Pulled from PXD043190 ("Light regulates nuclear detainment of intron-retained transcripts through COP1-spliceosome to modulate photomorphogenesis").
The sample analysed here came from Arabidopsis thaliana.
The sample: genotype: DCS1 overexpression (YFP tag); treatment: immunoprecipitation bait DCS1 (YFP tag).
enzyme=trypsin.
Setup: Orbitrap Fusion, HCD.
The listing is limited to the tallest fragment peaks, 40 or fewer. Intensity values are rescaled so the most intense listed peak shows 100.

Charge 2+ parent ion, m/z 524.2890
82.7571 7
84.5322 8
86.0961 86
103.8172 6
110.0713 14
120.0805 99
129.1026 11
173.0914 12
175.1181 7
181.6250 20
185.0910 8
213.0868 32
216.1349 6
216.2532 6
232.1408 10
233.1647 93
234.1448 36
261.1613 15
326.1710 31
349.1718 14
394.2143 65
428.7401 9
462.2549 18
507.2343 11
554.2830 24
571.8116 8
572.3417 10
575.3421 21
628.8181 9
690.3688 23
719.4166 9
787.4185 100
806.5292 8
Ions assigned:
ion	m/z
Imm-L/I	86.0961
Imm-F	120.0805
y1-H2O	129.1026
int(PD-CO)	185.0910
int(PD)	213.0868
y2-H2O	216.1349
a2	233.1647
y2	234.1448
b2	261.1613
int(LPD)	326.1710
y3	349.1718
y7²⁺	394.2143
y4	462.2549
int(PDILD)	554.2830
y5	575.3421
y6	690.3688
y7	787.4185
Putative peptide: FLPDILDSK
Match confidence: 99%
Also possible: none
Molecular formula: C49H78N10O15
Mass error: -1.3 ppm
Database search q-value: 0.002
Precursor neutral mass: 1046.563 Da
Order not fixed by the main ion series: F1-L2, S8-K9